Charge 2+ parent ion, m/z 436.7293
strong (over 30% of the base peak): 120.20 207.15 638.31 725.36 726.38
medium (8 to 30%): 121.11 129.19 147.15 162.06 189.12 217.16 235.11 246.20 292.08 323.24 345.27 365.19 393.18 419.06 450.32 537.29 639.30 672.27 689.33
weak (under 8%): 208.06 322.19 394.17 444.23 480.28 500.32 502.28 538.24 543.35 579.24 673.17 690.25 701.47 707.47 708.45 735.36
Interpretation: FSTSGFVK - near certain, 99%
Elemental formula: C41H61N9O12
Bond coverage: 7 of 7
Protein's organism: Danio rerio
Neutral mass: 871.444 Da
Residues the ladder does not order: none
Peaks accounted for:
y1-H2O	129.19
y1	147.15
a2	207.15
b2-H2O	217.16
b2	235.11
y2	246.20
y3	393.18
y3 isotope	394.17
y4	450.32
b5	480.28
y5	537.29
y5 isotope	538.24
y6	638.31
y6 isotope	639.30
y7-H2O	707.47
y7	725.36

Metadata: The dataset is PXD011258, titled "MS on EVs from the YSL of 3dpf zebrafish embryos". Source species: Danio rerio. The sample: material: extracellular vesicles. Proteolytic enzyme: trypsin. The fragmentation method was HCD, and the measurements were made on LTQ Orbitrap. Expect fragment mass errors of up to 0.5 m/z.